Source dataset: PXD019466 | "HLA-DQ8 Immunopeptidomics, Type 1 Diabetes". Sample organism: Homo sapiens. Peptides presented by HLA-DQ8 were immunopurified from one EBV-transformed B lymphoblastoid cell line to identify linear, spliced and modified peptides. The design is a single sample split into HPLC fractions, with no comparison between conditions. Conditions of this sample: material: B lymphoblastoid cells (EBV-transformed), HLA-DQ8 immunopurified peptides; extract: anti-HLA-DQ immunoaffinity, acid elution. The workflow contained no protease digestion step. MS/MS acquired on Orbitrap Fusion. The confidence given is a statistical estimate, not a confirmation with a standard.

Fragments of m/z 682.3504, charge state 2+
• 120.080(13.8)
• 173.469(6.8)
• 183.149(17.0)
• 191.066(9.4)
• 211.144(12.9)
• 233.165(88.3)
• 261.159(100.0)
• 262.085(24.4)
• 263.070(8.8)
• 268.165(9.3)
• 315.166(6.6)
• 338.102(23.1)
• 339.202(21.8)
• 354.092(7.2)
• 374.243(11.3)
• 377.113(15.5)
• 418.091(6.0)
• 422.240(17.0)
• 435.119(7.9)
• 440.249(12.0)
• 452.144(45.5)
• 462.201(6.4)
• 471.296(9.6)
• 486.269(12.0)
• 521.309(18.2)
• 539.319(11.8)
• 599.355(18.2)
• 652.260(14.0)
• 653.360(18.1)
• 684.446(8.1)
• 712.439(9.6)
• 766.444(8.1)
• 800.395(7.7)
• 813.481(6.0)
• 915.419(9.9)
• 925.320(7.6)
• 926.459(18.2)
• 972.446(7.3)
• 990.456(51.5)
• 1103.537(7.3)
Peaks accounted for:
  191.066 y_2
  338.102 y_3
  452.144 y_4
  652.260 y_6
  990.456 y_10
  1103.537 y_11
  261.159 b_2
  374.243 b_3
  471.296 b_4
  712.439 b_7
  813.481 b_8
  435.119 y_4-NH3
  926.459 y_10-CH4SO
  972.446 y_10-H2O
  233.165 a_2
  684.446 a_7
  183.149 internal-LP-CO
  211.144 internal-LP
  262.085 internal-NM(+15.99)
  263.070 internal-M(+15.99)D
  268.165 internal-PIG
  315.166 internal-TVN
  339.202 internal-PIGA
  377.113 internal-NM(+15.99)D
  440.249 internal-PIGAT
  462.201 internal-TVNM(+15.99)
  539.319 internal-PIGATV
  120.080 imm(F)
Match: FILPIGATVNM(+15.99)DG
Confidence in the match: 99%
Next best: none
Modified residues: oxidation on M11 | Elemental formula: C61H98N14O19S | Monoisotopic mass: 1362.6853 Da | Share of listed intensity explained: 81% | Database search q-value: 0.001 | Neutral mass: 1362.686 Da | Order not fixed by the main ion series: F1-I2, I5-A7, D12-G13